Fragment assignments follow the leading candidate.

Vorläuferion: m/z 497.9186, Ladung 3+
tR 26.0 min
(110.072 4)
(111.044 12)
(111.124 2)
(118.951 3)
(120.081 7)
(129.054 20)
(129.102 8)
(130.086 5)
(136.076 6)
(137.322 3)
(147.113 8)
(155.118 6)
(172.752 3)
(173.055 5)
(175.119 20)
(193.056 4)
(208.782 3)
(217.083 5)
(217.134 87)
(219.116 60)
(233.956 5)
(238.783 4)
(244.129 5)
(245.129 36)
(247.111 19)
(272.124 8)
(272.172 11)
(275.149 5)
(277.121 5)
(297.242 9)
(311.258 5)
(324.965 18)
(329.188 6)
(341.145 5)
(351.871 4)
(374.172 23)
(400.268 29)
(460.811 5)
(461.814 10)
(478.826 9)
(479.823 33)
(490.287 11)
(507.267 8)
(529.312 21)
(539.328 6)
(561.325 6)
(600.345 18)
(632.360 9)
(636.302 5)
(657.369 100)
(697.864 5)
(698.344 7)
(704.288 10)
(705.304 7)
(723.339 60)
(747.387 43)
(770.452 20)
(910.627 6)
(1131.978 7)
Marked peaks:
175.119,y1 +R
272.172,y2 +P
400.268,y3 +K
529.312,y4 +E
600.345,y5 +A
657.369,y6 +G
329.188,y6^2
770.452,y7 +I
245.129,b2 +PF
374.172,b3 +E
507.267,y10-H2O^2
704.288,b7-H2O
217.134,a2
217.083,internal ES
277.121,internal FE
120.081,immonium F
Leading candidate: PFESSSSIGAEKPR
Confidence in the match: almost certain
Mods: none
Calculated monoisotopic mass: 1490.7365 Da
Mass error: -1.7 ppm
Explained intensity: 46%
Cleavages seen: 9 of 13
Protein's organism: Homo sapiens
Precursor neutral mass: 1490.734 Da

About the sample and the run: The sample derives from Homo sapiens. Protein digestion was performed with trypsin. Fragmentation: HCD.